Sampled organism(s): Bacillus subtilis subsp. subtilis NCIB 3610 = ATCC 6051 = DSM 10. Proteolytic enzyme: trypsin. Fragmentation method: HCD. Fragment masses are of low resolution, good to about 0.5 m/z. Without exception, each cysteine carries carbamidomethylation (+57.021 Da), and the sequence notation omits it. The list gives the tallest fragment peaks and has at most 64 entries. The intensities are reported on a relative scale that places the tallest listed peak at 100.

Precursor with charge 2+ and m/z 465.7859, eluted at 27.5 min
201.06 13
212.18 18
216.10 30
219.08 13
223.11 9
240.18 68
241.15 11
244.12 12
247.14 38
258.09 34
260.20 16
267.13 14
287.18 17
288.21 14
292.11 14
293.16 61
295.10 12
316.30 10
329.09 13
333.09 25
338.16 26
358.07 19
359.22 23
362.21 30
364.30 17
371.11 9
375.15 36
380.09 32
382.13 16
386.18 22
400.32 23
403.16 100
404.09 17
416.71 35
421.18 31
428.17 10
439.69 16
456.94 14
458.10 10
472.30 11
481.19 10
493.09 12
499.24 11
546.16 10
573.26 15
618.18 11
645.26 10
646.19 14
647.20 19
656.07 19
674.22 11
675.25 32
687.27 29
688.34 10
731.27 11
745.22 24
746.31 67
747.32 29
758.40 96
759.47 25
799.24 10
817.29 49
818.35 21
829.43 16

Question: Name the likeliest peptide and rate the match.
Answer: TAANTIVIK
Certainty: firm, 99%

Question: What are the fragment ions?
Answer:
216.10,a3
244.12,b3
260.20,y2
358.07,b4
359.22,y3
380.09,y7(2+)
456.94,precursor-H2O(2+)
472.30,y4
573.26,y5
687.27,y6
688.34,y6 M+1
758.40,y7
759.47,y7 M+1
829.43,y8

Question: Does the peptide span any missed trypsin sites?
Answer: No missed sites.